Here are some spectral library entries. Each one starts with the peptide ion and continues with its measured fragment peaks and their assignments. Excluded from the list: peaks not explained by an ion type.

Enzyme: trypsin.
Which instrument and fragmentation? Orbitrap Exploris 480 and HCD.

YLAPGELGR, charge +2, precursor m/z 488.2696
102.056 ... 27 (immonium E)
136.076 ... 518 (immonium Y)
143.119 ... 83 (internal LG-CO)
157.134 ... 126 (internal LA-CO)
158.093 ... 53 (y1-NH3)
171.114 ... 38 (internal LG)
175.120 ... 215 (y1)
185.130 ... 93 (internal LA)
243.135 ... 29 (internal EL)
249.161 ... 659 (a2)
277.156 ... 491 (b2)
314.676 ... 501 (y6++)
345.227 ... 50 (y3)
348.193 ... 43 (b3)
350.196 ... 65 (y7++)
474.267 ... 35 (y4)
531.293 ... 217 (y5)
610.333 ... 24 (y6-H2O)
611.318 ... 31 (y6-NH3)
628.344 ... 999 (y6)
681.369 ... 37 (y7-H2O)
682.359 ... 25 (y7-NH3)
699.383 ... 703 (y7)
812.472 ... 98 (y8)
Est. probability: 99%

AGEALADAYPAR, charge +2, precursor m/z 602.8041
102.056 ... 136 (immonium E)
129.066 ... 208 (b2)
136.077 ... 58 (immonium Y)
157.135 ... 67 (internal AL-CO)
175.120 ... 129 (y1)
185.130 ... 108 (internal AL)
187.074 ... 96 (internal GE)
201.088 ... 139 (internal EA)
230.115 ... 46 (a3)
256.167 ... 78 (internal ALA)
258.109 ... 452 (b3)
326.183 ... 135 (y3-NH3)
329.148 ... 350 (b4)
343.208 ... 307 (y3)
371.193 ... 85 (internal GEAL)
414.239 ... 126 (a5)
442.237 ... 75 (b5)
489.245 ... 92 (y4-NH3)
506.276 ... 141 (y4)
577.312 ... 474 (y5)
692.339 ... 559 (y6)
763.377 ... 999 (y7)
876.461 ... 470 (y8)
947.504 ... 246 (y9)
Est. probability: 99%

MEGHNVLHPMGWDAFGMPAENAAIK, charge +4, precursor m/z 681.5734
104.053 ... 483 (immonium M)
110.072 ... 68 (immonium H)
120.081 ... 597 (immonium F)
129.103 ... 153 (y1-H2O)
141.103 ... 65 (internal PA-CO)
147.114 ... 93 (y1)
169.099 ... 55 (internal PA)
260.198 ... 41 (y2)
298.140 ... 57 (internal PAE)
407.229 ... 735 (y8++)
483.224 ... 76 (internal PAENA)
516.314 ... 39 (y5)
587.234 ... 65 (internal PMGWD)
645.368 ... 130 (y6)
716.400 ... 190 (y7)
752.831 ... 382 (b13++)
753.330 ... 402 (b13++ M+1)
779.846 ... 47 (b14-NH3++)
781.372 ... 91 (b7)
788.349 ... 460 (b14++)
788.851 ... 572 (b14++ M+1)
813.452 ... 999 (y8)
861.888 ... 87 (b15++)
862.382 ... 140 (b15++ M+1)
881.389 ... 62 (b16-H2O++)
890.400 ... 470 (b16++)
918.425 ... 179 (b8)
1001.515 ... 51 (y10)
Est. probability: 99%